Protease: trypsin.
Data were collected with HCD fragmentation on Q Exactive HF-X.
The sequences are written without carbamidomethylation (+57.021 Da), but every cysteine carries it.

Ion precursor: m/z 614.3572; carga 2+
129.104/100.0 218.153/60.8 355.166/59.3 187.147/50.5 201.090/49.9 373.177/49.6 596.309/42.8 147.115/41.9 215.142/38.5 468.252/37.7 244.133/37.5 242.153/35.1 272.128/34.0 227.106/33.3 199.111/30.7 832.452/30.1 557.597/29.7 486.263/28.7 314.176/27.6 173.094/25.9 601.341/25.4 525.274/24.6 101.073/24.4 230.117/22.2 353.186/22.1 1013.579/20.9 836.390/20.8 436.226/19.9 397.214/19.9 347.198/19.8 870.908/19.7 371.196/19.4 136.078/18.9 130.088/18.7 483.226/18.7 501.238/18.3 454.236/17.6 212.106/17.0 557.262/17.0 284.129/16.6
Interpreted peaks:
y1: 147.115
y5: 601.341
y9: 1013.579
b2: 215.142
y1-NH3: 130.088
y4-H2O: 486.263
b4-H2O: 397.214
a2: 187.147
Candidate: TLAEVLPDNKK
Est. probability: 0.90
Modifications: none | Precursor mass error: +10.4 ppm | Matched intensity: 20% | Bonds covered: 3 of 10 | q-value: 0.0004 | Source protein: Cellobiose phosphorylase (CNY62_02920, A0A291KDV8) | Position in protein: 771-781 | Taxon: Brochothrix thermosphacta | Precursor neutral mass: 1226.700 Da | Stretches of unproven order: T1-L2, A3-L6, P7-K10